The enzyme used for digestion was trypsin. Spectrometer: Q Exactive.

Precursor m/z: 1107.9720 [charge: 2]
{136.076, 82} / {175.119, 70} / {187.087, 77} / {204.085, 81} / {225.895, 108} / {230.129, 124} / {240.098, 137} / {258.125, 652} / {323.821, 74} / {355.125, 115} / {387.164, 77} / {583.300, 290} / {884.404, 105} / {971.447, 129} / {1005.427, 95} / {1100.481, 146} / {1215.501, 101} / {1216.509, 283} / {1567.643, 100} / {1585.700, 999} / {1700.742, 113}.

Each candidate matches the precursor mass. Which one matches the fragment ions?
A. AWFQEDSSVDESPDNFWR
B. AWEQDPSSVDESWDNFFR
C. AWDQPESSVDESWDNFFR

B, peptide AWEQDPSSVDESWDNFFR.

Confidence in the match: confident
Assigned peaks: 1585.700 [y13]; 258.125 [b2]; 583.300 [y4]; 1100.481 [y8]; 971.447 [y7]; 230.129 [a2]; 1700.742 [y14]; 884.404 [y6]; 1215.501 [y9]; 387.164 [b3]; 175.119 [y1]